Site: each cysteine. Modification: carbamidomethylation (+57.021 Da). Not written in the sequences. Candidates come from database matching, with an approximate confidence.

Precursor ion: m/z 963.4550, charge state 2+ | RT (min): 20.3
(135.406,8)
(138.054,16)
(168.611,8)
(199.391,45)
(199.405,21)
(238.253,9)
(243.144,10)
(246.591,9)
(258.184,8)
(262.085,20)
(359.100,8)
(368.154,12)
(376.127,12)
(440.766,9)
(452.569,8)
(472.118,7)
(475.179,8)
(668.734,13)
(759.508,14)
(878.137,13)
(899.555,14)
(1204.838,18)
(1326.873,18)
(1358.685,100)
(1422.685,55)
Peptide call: M(ox)NNKPSTTLNSQTM(ox)AQK, 60% or something else, 40%
Neutral mass: 1924.895 Da
Annotation: y13 1422.685 | b2 262.085 | b3 376.127 | y13-64 1358.685 | b3-17 359.100

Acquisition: Taxonomy: Schistosoma mansoni. The sample: material: esophageal fragment of adult worm; time: adult, 45 days after mouse infection. The digestion used trypsin. MS/MS acquired on Q Exactive HF.